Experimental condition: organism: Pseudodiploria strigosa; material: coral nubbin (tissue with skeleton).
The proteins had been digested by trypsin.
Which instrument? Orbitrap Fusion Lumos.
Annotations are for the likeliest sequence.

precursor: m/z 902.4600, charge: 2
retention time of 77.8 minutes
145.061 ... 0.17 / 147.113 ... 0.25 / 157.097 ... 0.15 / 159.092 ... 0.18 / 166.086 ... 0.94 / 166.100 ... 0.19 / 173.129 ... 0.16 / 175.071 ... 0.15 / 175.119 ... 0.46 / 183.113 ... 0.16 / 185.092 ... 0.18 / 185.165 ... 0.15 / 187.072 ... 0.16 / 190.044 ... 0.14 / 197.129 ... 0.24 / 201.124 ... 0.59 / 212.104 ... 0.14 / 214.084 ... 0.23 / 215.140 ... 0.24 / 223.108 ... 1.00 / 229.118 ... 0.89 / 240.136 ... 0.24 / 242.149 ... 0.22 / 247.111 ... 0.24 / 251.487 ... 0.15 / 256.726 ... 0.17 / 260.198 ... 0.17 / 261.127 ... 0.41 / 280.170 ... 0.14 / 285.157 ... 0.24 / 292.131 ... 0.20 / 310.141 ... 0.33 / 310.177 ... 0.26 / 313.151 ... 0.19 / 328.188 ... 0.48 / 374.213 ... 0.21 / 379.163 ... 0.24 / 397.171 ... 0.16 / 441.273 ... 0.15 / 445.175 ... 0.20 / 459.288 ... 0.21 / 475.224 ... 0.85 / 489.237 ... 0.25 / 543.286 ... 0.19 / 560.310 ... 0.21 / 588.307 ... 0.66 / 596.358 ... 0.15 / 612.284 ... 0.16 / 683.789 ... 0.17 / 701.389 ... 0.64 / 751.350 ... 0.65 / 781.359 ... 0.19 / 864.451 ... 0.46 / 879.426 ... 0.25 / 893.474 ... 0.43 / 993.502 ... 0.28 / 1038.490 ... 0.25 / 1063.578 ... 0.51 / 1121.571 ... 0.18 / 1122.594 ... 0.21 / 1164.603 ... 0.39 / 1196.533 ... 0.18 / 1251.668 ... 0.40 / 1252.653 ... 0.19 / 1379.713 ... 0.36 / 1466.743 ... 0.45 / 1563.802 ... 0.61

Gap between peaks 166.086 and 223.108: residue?
The two peaks differ by 57.022; this matches glycine (G), residue mass 57.021.

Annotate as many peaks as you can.
166.086 y1 +F, 223.108 y2 +G, 310.141 y3 +S, 397.171 y4 +S, 229.118 b2 +DL, 328.188 b3 +V, 475.224 b4 +M[+15.9949], 588.307 b5 +L, 701.389 b6 +L, 864.451 b7 +Y, 993.502 b8 +E, 292.131 y3-H2O, 379.163 y4-H2O, 310.177 b3-H2O, 1563.802 b14-H2O, 201.124 a2, 560.310 a5, 145.061 internal-SG, 175.071 internal-SS, 247.111 internal-VM[+15.9949], 261.127 internal-M[+15.9949]L, 374.213 internal-M[+15.9949]LL

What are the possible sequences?
DLVM[+15.9949]LLYETSLLSSGF
Confidence: 0.99
Runners-up: nothing close